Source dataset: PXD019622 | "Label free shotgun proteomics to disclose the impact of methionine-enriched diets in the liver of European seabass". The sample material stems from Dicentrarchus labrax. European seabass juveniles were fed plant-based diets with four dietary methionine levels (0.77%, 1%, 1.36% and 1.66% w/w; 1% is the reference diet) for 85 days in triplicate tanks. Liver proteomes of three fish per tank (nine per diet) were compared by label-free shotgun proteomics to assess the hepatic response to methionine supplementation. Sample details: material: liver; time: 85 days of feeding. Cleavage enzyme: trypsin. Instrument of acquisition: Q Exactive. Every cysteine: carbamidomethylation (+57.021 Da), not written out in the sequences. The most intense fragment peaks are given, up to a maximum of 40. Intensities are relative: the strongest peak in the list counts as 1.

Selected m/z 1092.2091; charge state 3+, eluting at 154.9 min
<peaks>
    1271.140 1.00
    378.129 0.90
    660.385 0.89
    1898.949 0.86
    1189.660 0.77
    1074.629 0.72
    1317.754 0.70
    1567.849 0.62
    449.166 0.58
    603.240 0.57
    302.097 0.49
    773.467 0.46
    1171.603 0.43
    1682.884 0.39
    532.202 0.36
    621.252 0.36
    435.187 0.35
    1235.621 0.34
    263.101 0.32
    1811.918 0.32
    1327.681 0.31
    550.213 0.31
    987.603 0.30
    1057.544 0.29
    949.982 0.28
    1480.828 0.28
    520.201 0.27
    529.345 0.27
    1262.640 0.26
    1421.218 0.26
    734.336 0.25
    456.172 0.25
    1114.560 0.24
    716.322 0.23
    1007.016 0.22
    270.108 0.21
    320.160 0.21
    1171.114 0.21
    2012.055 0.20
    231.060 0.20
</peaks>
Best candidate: TAFDDAIAELDTLSEDSYKDSTLIMQLLR
Certainty: high, 99%
Modified residues: none | Elemental formula: C142H228N34O52S | Theoretical neutral mass: 3273.5963 Da | Precursor mass error: +2.8 ppm | Matched intensity: 84% | Backbone bonds with an ion: 19 of 28 | Species: Dicentrarchus labrax | Measured neutral mass: 3273.605 Da | Stretches of unproven order: T1-F3, E9-L10, D11-L13, T22-L23, Q26-R29
Fragment annotation:
m/z 529.35: y4+
m/z 660.39: y5+
m/z 773.47: y6+
m/z 987.60: y8+
m/z 1074.63: y9+
m/z 1189.66: y10+
m/z 1317.75: y11+
m/z 1480.83: y12+
m/z 1567.85: y13+
m/z 1682.88: y14+
m/z 1811.92: y15+
m/z 1898.95: y16+
m/z 949.98: y16++
m/z 1114.56: y19++
m/z 1235.62: y21++
m/z 1271.14: y22++
m/z 1327.68: y23++
m/z 320.16: b3+
m/z 435.19: b4+
m/z 550.21: b5+
m/z 621.25: b6+
m/z 734.34: b7+
m/z 532.20: b5-H2O+
m/z 603.24: b6-H2O+
m/z 716.32: b7-H2O+
m/z 231.06: int. DD
m/z 263.10: int. FD
m/z 302.10: int. DDA
m/z 378.13: int. FDD
m/z 449.17: int. AFDD